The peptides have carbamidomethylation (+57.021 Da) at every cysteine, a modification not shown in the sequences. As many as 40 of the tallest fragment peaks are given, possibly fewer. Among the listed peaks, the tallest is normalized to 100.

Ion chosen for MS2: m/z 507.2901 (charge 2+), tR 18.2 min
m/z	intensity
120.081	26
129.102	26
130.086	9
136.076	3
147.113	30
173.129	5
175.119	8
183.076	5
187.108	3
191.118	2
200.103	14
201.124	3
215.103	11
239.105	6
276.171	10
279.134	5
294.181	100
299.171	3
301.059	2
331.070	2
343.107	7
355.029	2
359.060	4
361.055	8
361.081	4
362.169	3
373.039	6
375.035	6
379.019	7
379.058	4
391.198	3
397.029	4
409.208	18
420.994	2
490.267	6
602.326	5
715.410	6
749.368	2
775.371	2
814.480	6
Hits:
* AQVLAQQQK [99%]
Modifications: none; Elemental formula: C43H76N14O14; Mass error: -0.9 ppm; Share of listed intensity explained: 27%; Cleavages seen: 4 of 8; Protein: GRB10-interacting GYF protein 2 (GIGYF2, Q6Y7W6); Taxon: Homo sapiens; Order not shown by the fragments: A1-Q2, A5-Q8
Matched peaks:
120.081	26	unknown
129.102	26	y1-18
130.086	9	y1-17
136.076	3	unknown
147.113	30	y1
173.129	5	unknown
175.119	8	unknown
183.076	5	b2-17
187.108	3	unknown
191.118	2	unknown
200.103	14	b2
201.124	3	unknown
215.103	11	unknown
239.105	6	unknown
276.171	10	unknown
279.134	5	unknown
294.181	100	unknown
299.171	3	b3
301.059	2	unknown
331.070	2	unknown
343.107	7	unknown
355.029	2	unknown
359.060	4	unknown
361.055	8	unknown
361.081	4	unknown
362.169	3	unknown
373.039	6	unknown
375.035	6	unknown
379.019	7	unknown
379.058	4	unknown
391.198	3	unknown
397.029	4	unknown
409.208	18	unknown
420.994	2	unknown
490.267	6	unknown
602.326	5	y5
715.410	6	y6
749.368	2	unknown
775.371	2	unknown
814.480	6	y7

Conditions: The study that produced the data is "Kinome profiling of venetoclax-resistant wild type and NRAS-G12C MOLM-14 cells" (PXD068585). Taxon: Homo sapiens. Sample details: strain: MOLM-14; material: cells; genotype: NRAS G12C; extract: multiplexed kinase inhibitor bead enrichment. Proteins were digested with trypsin. Fragmentation by HCD; spectra measured on Q Exactive HF.